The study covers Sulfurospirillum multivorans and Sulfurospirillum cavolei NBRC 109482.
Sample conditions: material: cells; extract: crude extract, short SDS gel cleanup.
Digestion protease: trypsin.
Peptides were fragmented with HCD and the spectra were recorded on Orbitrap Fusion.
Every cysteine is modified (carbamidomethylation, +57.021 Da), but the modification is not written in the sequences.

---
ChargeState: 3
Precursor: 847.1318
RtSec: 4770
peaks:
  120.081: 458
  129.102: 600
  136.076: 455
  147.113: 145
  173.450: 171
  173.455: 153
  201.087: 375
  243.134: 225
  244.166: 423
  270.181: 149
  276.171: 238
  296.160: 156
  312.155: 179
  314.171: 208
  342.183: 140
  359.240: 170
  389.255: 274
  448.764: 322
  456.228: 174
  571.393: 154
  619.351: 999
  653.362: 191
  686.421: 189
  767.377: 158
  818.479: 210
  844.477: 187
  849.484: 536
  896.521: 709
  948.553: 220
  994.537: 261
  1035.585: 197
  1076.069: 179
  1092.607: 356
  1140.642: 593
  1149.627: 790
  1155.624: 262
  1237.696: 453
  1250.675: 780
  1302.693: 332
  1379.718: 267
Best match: FKLPMLNPVDFPPFPQIDAKPK
Probability correct: 90%
Molecular formula: C123H187N27O29S
Calculated monoisotopic mass: 2538.3709 Da
Precursor mass error: +1.1 ppm
Matched intensity: 53%
Neutral mass: 2538.374 Da
Residues the ladder does not order: F1-K2, P4-N7, P8-D10, P13-F14, P15-K20
Peak annotations: immonium F at 120.081; y1-H2O at 129.102; y1 at 147.113; y2 at 244.166; b2 at 276.171; internal-PVD at 312.155; internal-LPM at 342.183; b3 at 389.255; y8^2+ at 448.764; internal-PMLN at 456.228; y11^2+ at 619.351; internal-PQIDAK at 653.362; b7 at 844.477; y8 at 896.521; y19^2+ at 1076.069; y10 at 1140.642; b10 at 1155.624; y11 at 1237.696; b11 at 1302.693